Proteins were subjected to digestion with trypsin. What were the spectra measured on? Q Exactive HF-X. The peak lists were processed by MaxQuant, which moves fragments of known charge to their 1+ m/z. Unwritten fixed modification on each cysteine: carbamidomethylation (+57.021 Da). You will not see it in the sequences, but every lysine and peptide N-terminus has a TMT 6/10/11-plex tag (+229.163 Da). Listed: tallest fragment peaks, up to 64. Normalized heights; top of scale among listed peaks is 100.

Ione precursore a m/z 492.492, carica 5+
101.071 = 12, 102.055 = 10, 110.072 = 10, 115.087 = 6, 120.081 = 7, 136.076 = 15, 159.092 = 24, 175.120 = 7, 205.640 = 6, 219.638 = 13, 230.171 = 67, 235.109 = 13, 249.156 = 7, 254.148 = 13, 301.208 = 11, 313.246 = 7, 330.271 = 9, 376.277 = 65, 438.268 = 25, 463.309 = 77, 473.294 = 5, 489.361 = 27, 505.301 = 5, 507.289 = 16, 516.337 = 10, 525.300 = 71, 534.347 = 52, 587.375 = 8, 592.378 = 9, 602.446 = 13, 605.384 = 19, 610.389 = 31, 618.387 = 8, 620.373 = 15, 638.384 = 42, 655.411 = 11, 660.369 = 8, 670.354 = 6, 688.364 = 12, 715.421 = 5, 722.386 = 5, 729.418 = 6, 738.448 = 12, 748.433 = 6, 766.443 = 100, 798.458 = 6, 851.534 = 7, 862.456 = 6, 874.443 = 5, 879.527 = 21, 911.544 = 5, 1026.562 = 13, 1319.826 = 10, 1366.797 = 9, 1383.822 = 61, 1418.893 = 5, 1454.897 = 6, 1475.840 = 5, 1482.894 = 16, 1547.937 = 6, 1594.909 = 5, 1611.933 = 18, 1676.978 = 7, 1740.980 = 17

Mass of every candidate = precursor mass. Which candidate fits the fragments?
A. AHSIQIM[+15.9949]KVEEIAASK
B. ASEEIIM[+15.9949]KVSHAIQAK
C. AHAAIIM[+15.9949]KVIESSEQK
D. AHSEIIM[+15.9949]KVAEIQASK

It's A: AHSIQIM[+15.9949]KVEEIAASK.

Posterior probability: 0.99
Labelled peaks: 376.28: y1, 463.31: y2, 534.35: y3, 605.38: y4, 301.21: b1, 438.27: b2, 219.64: b2^2+, 525.30: b3, 638.38: b4, 766.44: b5, 879.53: b6, 1026.56: b7, 1383.82: b8, 1482.89: b9, 1611.93: b10, 1740.98: b11, 516.34: y3-H2O, 587.38: y4-H2O, 507.29: b3-H2O, 254.15: b3-H2O^2+, 620.37: b4-H2O, 748.43: b5-H2O, 1319.83: b8-CH4SO, 1366.80: b8-NH3, 1418.89: b9-CH4SO, 1547.94: b10-CH4SO, 1594.91: b10-NH3, 1676.98: b11-CH4SO, 610.39: a4, 738.45: a5, 851.53: a6, 1454.90: a9, 505.30: internal-M[+15.9949]K, 618.39: internal-IM[+15.9949]K, 715.42: internal-KVEE, 101.07: Imm-Q, 102.06: Imm-E, 110.07: Imm-H, 230.17: cleaved tag